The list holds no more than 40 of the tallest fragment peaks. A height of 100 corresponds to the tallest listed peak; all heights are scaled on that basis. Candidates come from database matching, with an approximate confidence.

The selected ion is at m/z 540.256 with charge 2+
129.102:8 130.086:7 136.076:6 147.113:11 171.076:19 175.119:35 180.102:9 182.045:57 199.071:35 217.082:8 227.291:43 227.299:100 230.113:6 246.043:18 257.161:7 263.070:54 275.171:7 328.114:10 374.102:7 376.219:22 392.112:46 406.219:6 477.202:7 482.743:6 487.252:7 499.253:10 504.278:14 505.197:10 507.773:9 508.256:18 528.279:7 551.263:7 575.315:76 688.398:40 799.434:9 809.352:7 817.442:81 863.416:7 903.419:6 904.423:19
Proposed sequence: DM(+15.99)EIAQTQK [near certain, 99%]
Chemical formula: C43H74N12O18S; Monoisotopic mass: 1078.4965 Da; Backbone bonds with an ion: 8 of 8; Source protein: Microtubule-associated protein 4 (MAP4, P27816); Position in protein: 591-599; Protein's organism: Homo sapiens; Residues the ladder does not order: none
Fragment matches:
129.102 8 y1-18
130.086 7 y1-17
136.076 6 n/a
147.113 11 y1
171.076 19 n/a
175.119 35 n/a
180.102 9 n/a
182.045 57 n/a
199.071 35 b2-64
217.082 8 n/a
227.291 43 n/a
227.299 100 n/a
230.113 6 QT internal
246.043 18 n/a
257.161 7 y2-18
263.070 54 b2
275.171 7 y2
328.114 10 b3-64
374.102 7 b3-18
376.219 22 y3
392.112 46 b3
406.219 6 n/a
477.202 7 a4
482.743 6 y8^2+
487.252 7 y4-17
499.253 10 n/a
504.278 14 y4
505.197 10 b4
507.773 9 n/a
508.256 18 precursor-64^2+
528.279 7 n/a
551.263 7 n/a
575.315 76 y5
688.398 40 y6
799.434 9 y7-18
809.352 7 n/a
817.442 81 y7
863.416 7 n/a
903.419 6 n/a
904.423 19 n/a

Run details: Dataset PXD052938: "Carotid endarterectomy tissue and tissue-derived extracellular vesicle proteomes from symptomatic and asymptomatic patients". Organism of origin: Homo sapiens. Digestion enzyme: trypsin. Run on Orbitrap Exploris 480, fragmented with HCD.